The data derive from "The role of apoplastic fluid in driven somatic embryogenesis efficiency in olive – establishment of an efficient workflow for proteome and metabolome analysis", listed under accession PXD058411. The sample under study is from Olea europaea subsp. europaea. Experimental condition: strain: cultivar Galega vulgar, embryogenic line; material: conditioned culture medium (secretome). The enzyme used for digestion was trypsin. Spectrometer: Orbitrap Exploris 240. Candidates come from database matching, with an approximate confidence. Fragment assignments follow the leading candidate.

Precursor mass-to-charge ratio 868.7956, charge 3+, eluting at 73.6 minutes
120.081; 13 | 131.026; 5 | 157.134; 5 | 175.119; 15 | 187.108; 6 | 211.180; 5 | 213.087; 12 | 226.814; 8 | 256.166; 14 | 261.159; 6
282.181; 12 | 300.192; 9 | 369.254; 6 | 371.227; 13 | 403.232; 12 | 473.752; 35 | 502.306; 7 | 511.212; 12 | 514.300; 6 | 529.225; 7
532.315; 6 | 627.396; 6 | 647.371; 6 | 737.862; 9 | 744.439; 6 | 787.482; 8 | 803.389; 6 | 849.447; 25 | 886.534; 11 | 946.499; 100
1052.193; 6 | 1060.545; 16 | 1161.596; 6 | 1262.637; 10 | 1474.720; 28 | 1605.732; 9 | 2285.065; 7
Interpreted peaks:
175.119: y1 +R
403.232: y3 +LD
502.306: y4 +V
849.447: y7 +PSY
946.499: y8 +P
473.752: y8²⁺
1060.545: y9 +N
1161.596: y10 +T
1262.637: y11 +T
1474.720: y13 +PD
737.862: y13²⁺
803.389: y14²⁺ +M
187.108: b2 +VS
300.192: b3 +L
371.227: b4 +A
886.534: b9
282.181: b3-H2O
213.087: PD internal
256.166: LAA internal
261.159: IF internal
529.225: PDTTN internal
120.081: F immonium
Proposed peptide: VSLAIFLAAIMPDTTNPPSYVLDR
Match probability: 0.99
Alternative assignments: n/a
Calculated mass: 2603.3669 Da; Matched intensity: 79%; Bond coverage: 14 of 23; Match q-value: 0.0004; Source protein: AB hydrolase-1 domain-containing protein (OLEA9_A059030, A0A8S0R9R4); Protein positions: 100-123; Protein's organism: Olea europaea; Residues the ladder does not order: V1-S2, I5-A9, P12-D13, P18-Y20, L22-D23